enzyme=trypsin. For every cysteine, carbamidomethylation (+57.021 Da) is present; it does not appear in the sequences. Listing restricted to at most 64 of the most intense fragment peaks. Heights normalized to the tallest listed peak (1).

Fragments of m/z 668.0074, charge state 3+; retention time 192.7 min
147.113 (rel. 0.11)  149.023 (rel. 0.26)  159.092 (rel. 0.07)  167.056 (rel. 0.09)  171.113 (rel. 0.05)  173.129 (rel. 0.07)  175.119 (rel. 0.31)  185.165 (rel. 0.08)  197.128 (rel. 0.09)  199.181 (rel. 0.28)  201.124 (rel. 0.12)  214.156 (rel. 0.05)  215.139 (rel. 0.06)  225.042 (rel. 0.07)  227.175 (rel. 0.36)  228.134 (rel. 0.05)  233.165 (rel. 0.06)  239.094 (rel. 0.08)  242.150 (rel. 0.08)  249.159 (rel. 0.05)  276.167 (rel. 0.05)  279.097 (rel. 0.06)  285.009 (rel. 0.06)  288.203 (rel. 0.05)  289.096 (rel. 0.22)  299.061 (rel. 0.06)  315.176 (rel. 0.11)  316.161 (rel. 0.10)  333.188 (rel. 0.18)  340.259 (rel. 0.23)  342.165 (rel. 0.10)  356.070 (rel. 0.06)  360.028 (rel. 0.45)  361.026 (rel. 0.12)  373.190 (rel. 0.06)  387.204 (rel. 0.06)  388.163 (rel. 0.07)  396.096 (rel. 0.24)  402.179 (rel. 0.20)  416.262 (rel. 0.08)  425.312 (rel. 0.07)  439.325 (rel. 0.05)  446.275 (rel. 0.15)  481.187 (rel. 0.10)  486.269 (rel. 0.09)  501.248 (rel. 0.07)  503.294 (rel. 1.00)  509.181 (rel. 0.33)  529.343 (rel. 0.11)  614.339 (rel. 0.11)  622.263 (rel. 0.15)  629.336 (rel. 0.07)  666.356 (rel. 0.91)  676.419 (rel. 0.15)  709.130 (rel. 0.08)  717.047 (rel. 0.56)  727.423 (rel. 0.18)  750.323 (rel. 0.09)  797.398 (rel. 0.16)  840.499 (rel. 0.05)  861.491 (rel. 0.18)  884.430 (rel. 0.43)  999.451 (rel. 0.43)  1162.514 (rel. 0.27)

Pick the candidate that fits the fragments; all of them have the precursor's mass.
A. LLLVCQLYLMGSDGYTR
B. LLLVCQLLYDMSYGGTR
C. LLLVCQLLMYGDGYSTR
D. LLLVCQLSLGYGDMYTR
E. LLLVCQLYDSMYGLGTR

E, that is, LLLVCQLYDSMYGLGTR. Count of matched b and y ions: 9 for A, 9 for B, 8 for C, 8 for D and 15 for E.

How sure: 0.99
Peaks accounted for:
171.113 → internal-GL
175.119 → y1
199.181 → a2
214.156 → internal-QL-28
227.175 → b2
228.134 → internal-GLG
242.150 → internal-QL
276.167 → y2
279.097 → internal-YD
289.096 → internal-CQ
315.176 → y3-18
316.161 → y3-17
333.188 → y3
340.259 → b3
373.190 → internal-LVC
388.163 → internal-VCQ
402.179 → internal-CQL
439.325 → b4
446.275 → y4
486.269 → y5-17
501.248 → internal-LVCQ
503.294 → y5
666.356 → y6
727.423 → b6
797.398 → y7
840.499 → b7
884.430 → y8
999.451 → y9
1162.514 → y10